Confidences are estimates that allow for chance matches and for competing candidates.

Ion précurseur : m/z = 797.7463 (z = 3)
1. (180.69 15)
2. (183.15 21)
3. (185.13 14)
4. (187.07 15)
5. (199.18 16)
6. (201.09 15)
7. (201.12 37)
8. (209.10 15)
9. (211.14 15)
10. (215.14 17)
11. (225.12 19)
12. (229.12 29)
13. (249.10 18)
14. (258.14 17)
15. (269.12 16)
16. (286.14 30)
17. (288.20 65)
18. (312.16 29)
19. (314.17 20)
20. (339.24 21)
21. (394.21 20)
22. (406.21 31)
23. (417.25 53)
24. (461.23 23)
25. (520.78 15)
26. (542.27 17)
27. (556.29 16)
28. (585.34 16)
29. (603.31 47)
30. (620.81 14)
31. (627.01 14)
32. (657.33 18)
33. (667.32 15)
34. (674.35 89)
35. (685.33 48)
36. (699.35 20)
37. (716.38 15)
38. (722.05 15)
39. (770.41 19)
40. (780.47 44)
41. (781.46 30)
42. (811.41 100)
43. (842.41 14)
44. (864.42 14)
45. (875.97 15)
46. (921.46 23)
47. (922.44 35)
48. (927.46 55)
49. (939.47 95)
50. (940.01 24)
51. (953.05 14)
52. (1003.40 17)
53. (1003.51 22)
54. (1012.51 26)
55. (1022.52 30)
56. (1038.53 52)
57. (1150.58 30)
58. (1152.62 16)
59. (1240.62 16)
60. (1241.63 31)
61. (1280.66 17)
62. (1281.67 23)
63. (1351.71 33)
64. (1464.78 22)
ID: VEGPMKDAVIAELVQHAADELR (prob. 0.99)
Intensity explained: 60%
Bonds covered: 13 of 21
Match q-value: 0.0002
Protein: Ferritin/DPS domain-containing protein (CT1328, Q8KCT3)
Protein positions: 41-62
Neutral mass: 2390.217 Da
Stretches of unproven order: V1-E2, P4-V9, A18-D19, L21-R22
Peaks accounted for:
288.20  y2
417.25  y3
603.31  y5
674.35  y6
811.41  y7
406.21  y7++
939.47  y8
1038.53  y9
1280.66  y11
1351.71  y12
1464.78  y13
229.12  b2
286.14  b3
927.46  b9
520.78  b10++
556.29  b11++
1240.62  b12
620.81  b12++
921.46  y8-H2O
922.44  y8-NH3
461.23  y8-H2O++
1022.52  b10-H2O
201.12  a2
258.14  a3
185.13  int(IA)
187.07  int(EG)
201.09  int(AE)
209.10  int(HA)
314.17  int(IAE)
1281.67  y11 M+1

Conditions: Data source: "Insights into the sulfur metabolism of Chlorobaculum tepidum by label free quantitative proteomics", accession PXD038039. The biological material was derived from Chlorobaculum tepidum TLS. Experimental condition: material: whole cell lysate; time: 40 hours post incubation. Digest: trypsin. The peptide ions were fragmented by HCD.